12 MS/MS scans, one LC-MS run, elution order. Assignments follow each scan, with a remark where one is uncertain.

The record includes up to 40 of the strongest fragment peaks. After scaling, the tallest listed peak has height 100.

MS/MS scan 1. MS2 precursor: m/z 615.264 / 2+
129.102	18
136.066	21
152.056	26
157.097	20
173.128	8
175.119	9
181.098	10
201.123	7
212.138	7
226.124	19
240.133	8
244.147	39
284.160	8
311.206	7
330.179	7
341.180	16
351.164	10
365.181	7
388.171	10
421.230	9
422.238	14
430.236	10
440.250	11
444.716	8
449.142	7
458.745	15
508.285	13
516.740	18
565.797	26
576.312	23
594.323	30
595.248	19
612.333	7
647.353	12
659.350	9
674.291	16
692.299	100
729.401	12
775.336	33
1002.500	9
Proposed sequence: VGSLT[Phospho]PPSS[Phospho]PK - 80%; VGSLT[Phospho]PPS[Phospho]SPK - 20%
The fragments leave the site open.
Taxon: Homo sapiens
Neutral mass: 1228.513 Da
What each peak is for the first candidate: {"a_2+": 129.102, "b_2+": 157.097, "internal-SL-CO": 173.128, "internal-SL": 201.123, "y_7-H3PO4++": 388.171, "b_5-H3PO4+": 440.250, "y_8-H3PO4++": 444.716, "internal-PPSS[Phospho]": 449.142, "y_10-H3PO4++": 516.740, "y_6-H3PO4+": 594.323, "y_5+": 595.248, "y_6-H2O+": 674.291, "y_6+": 692.299, "y_7-H3PO4+": 775.336}

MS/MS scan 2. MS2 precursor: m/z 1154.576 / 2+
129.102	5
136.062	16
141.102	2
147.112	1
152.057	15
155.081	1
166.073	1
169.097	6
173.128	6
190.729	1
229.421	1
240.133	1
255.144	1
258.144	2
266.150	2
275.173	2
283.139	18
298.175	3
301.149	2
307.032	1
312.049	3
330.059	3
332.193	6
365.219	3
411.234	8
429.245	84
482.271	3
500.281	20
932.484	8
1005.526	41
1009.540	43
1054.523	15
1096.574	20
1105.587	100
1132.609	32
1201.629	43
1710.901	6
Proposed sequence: SLPAPVAQRPDS[Phospho]PGGGLQAPGQK - 90%
Cleavages seen: 9 of 22
Taxon: Homo sapiens
Neutral mass: 2307.137 Da
What each peak is: {"y_1-H2O+": 129.102, "internal-PA-CO": 141.102, "y_1+": 147.112, "internal-PG": 155.081, "internal-PA": 169.097, "a_2+": 173.128, "y_2-NH3+": 258.144, "internal-PAP": 266.150, "y_2+": 275.173, "internal-PGQ": 283.139, "b_3+": 298.175, "y_3+": 332.193, "internal-PAPV": 365.219, "y_4-H2O+": 411.234, "y_4+": 429.245, "y_5+": 500.281, "y_21-H3PO4++": 1005.526, "y_11+": 1009.540, "y_21++": 1054.523, "parent-H3PO4++": 1105.587, "b_11+": 1132.609, "b_12-H3PO4+": 1201.629, "b_18-H3PO4+": 1710.901}

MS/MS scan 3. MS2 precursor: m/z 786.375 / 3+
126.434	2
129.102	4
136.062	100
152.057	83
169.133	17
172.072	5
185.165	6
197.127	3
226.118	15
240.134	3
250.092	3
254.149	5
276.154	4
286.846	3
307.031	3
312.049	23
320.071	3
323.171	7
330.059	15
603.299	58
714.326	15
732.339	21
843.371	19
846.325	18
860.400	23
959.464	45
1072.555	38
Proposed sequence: GNDQESSQPVGSVIVQEPTEEK - 90%
Cleavages seen: 8 of 21
Neutral mass: 2356.103 Da
What each peak is: {"y_1-H2O+": 129.102, "internal-PV-CO": 169.133, "b_2+": 172.072, "internal-PV": 197.127, "internal-QP": 226.118, "internal-PVG": 254.149, "y_2+": 276.154, "y_5+": 603.299, "y_6-H2O+": 714.326, "y_6+": 732.339, "y_7-NH3+": 843.371, "b_8+": 846.325, "y_7+": 860.400, "y_8+": 959.464, "y_9+": 1072.555}

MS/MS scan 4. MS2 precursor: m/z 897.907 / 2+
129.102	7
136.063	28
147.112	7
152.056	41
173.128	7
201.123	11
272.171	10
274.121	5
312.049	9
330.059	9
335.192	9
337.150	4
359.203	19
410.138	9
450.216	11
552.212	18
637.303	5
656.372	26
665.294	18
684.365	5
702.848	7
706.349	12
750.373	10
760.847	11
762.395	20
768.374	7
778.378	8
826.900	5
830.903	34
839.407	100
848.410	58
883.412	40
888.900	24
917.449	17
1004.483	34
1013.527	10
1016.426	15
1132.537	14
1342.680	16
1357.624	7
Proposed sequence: TPSS[Phospho]PLQSC[Carbamidomethyl]TPSLSPR - 65%; T[Phospho]PSSPLQSC[Carbamidomethyl]TPSLSPR - 30%
The fragments leave the site open.
Taxon: Homo sapiens
Neutral mass: 1793.799 Da
What each peak is for the first candidate: {"y_2+": 272.171, "y_3+": 359.203, "y_6+": 656.372, "y_13-H3PO4++": 706.349, "parent-H2O++": 888.900, "y_8+": 917.449, "y_9+": 1004.483, "y_10+": 1132.537, "y_12+": 1342.680}
Apparently also in the isolation window: AAMYDIIS[Phospho]SPSKDSTK, 2+, precursor 897.40. Ions: y_1+ 147.112, b_3+ 274.121, y_3+ 335.192, y_4+ 450.216, b_5+ 552.212, b_6+ 665.294, y_7+ 762.395, b_7+ 778.378, y_9+ 1016.426, y_12+ 1357.624

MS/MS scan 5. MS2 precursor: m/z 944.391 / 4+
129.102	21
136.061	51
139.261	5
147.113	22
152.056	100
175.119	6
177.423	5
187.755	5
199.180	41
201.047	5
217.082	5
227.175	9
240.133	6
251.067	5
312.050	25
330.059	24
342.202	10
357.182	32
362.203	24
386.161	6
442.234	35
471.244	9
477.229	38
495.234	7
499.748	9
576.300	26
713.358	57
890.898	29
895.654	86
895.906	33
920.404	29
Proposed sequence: ILDELDKDDS[Phospho]THESLSQESES[Phospho]EEDGIHVDSQK - 5%; ILDELDKDDSTHES[Phospho]LSQESES[Phospho]EEDGIHVDSQK - 5%; ILDELDKDDSTHESLS[Phospho]QESES[Phospho]EEDGIHVDSQK - 5%; ILDELDKDDS[Phospho]THESLSQES[Phospho]ESEEDGIHVDSQK - 5%; another sequence or form - 80%
The fragments leave the site open.
Neutral mass: 3773.535 Da
What each peak is for the first candidate: {"y_1-H2O+": 129.102, "y_1+": 147.113, "a_2+": 199.180, "internal-ES": 217.082, "b_2+": 227.175, "b_3+": 342.202, "y_6++": 357.182, "y_3+": 362.203, "y_8++": 442.234, "b_4+": 471.244, "y_4+": 477.229, "y_9++": 499.748, "y_5+": 576.300, "y_6+": 713.358}

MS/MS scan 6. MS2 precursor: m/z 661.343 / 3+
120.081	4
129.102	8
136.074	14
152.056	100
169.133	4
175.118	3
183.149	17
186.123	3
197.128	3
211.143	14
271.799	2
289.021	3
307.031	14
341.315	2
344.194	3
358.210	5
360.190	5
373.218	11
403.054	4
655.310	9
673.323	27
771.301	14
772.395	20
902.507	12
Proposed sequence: GKPIFPVYPLVGSSS[Phospho]PTR - 60%; GKPIFPVYPLVGSS[Phospho]SPTR - 15%; GKPIFPVYPLVGS[Phospho]SSPTR - 10%
The fragments leave the site open.
Taxon: Homo sapiens
Neutral mass: 1981.007 Da
What each peak is for the first candidate: {"F immonium": 120.081, "Y immonium": 136.074, "y_1+": 175.118, "b_2+": 186.123, "internal-FPV": 344.194, "internal-PIF": 358.210, "internal-PVY": 360.190, "y_3+": 373.218, "y_7-H3PO4+": 673.323, "y_7+": 771.301, "y_8-H3PO4+": 772.395, "b_8+": 902.507}

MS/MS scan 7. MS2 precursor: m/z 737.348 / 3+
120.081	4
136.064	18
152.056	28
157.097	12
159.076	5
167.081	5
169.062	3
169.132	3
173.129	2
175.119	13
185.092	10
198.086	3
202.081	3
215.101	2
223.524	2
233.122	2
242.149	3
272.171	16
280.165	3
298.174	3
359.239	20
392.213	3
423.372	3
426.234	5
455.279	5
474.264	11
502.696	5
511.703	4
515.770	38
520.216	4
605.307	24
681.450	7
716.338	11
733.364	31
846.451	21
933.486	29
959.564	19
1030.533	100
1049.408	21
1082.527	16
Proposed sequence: SNS[Phospho]PTHYSLLPSLQMDALR - 70%; SNSPTHYS[Phospho]LLPSLQMDALR - 15%; SNSPT[Phospho]HYSLLPSLQMDALR - 10%
The fragments leave the site open.
Taxon: Homo sapiens
Neutral mass: 2209.022 Da
What each peak is for the first candidate: {"internal-PS-CO": 157.097, "internal-PS-H2O": 167.081, "y_1+": 175.119, "internal-PS": 185.092, "b_2+": 202.081, "internal-LQ": 242.149, "internal-LPS-H2O": 280.165, "internal-LPS": 298.174, "y_3+": 359.239, "internal-PSLQ": 426.234, "y_4+": 474.264, "y_9++": 515.770, "y_5+": 605.307, "y_6-NH3+": 716.338, "y_6+": 733.364, "y_7+": 846.451, "y_8+": 933.486, "y_9+": 1030.533, "b_9-H2O+": 1049.408, "b_10-H3PO4+": 1082.527}

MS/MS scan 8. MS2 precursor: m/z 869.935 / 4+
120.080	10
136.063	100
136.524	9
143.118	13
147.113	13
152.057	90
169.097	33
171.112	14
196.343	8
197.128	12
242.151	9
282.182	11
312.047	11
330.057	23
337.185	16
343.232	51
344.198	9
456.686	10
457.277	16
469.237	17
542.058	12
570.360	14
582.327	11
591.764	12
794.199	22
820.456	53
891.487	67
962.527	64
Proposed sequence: GIAPAPALSVS[Phospho]PQNNHSPDPGLSNLAASYLNPVK - 40%; GIAPAPALSVSPQNNHS[Phospho]PDPGLSNLAASYLNPVK - 30%; GIAPAPALS[Phospho]VSPQNNHSPDPGLSNLAASYLNPVK - 10%; GIAPAPALSVSPQNNHSPDPGLS[Phospho]NLAASYLNPVK - 10%
The fragments leave the site open.
Taxon: Homo sapiens
Neutral mass: 3475.711 Da
What each peak is for the first candidate: {"a_2+": 143.118, "y_1+": 147.113, "internal-AP": 169.097, "b_2+": 171.112, "internal-PV": 197.128, "b_3+": 242.151, "internal-IAP": 282.182, "internal-APAP": 337.185, "y_3+": 343.232, "y_4+": 457.277, "internal-PGLSN": 469.237, "y_5+": 570.360, "internal-PGLSNL": 582.327, "y_7+": 820.456, "y_8+": 891.487, "y_9+": 962.527}

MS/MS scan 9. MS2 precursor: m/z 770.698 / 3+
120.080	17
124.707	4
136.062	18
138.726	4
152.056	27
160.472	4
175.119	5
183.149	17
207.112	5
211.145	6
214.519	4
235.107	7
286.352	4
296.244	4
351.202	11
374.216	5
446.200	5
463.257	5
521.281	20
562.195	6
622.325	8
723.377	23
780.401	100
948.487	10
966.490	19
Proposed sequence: SFTQSS[Phospho]PTFPLASVGTTFAQR - 45%; SFTQSSPT[Phospho]FPLASVGTTFAQR - 10%; SFTQS[Phospho]SPTFPLASVGTTFAQR - 10%; SFT[Phospho]QSSPTFPLASVGTTFAQR - 10%; another sequence or form - 25%
The fragments leave the site open.
Neutral mass: 2309.072 Da
What each peak is for the first candidate: {"F immonium": 120.080, "y_1+": 175.119, "internal-PL-CO": 183.149, "a_2+": 207.112, "internal-PL": 211.145, "b_2+": 235.107, "y_3+": 374.216, "b_4-H2O+": 446.200, "y_4+": 521.281, "y_5+": 622.325, "y_6+": 723.377, "y_7+": 780.401, "y_9-H2O+": 948.487, "y_9+": 966.490}

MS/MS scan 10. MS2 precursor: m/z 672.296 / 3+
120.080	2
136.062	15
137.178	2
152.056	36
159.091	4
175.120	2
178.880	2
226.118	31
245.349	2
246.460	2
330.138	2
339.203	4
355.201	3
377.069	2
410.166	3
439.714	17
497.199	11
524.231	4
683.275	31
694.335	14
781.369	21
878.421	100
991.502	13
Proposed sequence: S[Phospho]TSEGAWPQLPSGLSMMR - 40%; STS[Phospho]EGAWPQLPSGLSMMR - 30%; ST[Phospho]SEGAWPQLPSGLSMMR - 20%
The fragments leave the site open.
Taxon: Homo sapiens
Neutral mass: 2013.866 Da
What each peak is for the first candidate: {"W immonium": 159.091, "y_1+": 175.120, "internal-PQ": 226.118, "internal-PQL": 339.203, "y_8++": 439.714, "y_4+": 524.231, "y_6+": 694.335, "y_7+": 781.369, "y_8+": 878.421, "y_9+": 991.502}

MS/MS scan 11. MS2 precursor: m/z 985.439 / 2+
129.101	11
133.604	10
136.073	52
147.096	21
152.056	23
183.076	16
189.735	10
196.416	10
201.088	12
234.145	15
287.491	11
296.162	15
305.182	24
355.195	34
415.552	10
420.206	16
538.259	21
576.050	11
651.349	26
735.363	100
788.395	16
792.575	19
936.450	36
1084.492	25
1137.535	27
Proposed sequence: [Acetyl]-S[Phospho]AIQNLHSFDPFADASK - 99%
Cleavages seen: 5 of 16
Taxon: Homo sapiens
Neutral mass: 1968.863 Da
What each peak is: {"y_1-H2O+": 129.101, "b_2-H3PO4+": 183.076, "y_2+": 234.145, "b_3-H3PO4+": 296.162, "y_3+": 305.182, "y_4+": 420.206, "b_5-H3PO4+": 538.259, "b_6-H3PO4+": 651.349, "y_7+": 735.363, "b_7-H3PO4+": 788.395, "parent-H3PO4++": 936.450, "y_10+": 1084.492, "b_10-H3PO4+": 1137.535}

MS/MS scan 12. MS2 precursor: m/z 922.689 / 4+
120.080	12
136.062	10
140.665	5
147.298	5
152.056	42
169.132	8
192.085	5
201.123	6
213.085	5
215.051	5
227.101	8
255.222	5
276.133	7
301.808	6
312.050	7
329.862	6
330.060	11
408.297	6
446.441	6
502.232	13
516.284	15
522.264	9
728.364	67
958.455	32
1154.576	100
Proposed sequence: SLPVHTS[Phospho]PQNMLMFQQPEFQLPVTEPDINNR - 50%; SLPVHT[Phospho]SPQNMLMFQQPEFQLPVTEPDINNR - 10%; another sequence or form - 40%
The fragments leave the site open.
Neutral mass: 3686.727 Da
What each peak is for the first candidate: {"F immonium": 120.080, "b_2+": 201.123, "internal-PD": 213.085, "internal-PE": 227.101, "internal-FQ": 276.133, "y_4+": 516.284, "b_10-H3PO4++": 522.264, "y_6+": 728.364, "y_8+": 958.455, "y_10+": 1154.576}

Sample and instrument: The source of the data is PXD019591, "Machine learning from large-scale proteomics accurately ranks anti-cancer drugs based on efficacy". Species sampled: Homo sapiens. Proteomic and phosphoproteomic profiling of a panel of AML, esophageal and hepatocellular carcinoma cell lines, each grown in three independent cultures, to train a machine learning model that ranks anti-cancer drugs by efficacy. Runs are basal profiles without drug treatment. Sample details: material: cancer cell line. Proteolysis: trypsin. The instrument used was Q Exactive Plus.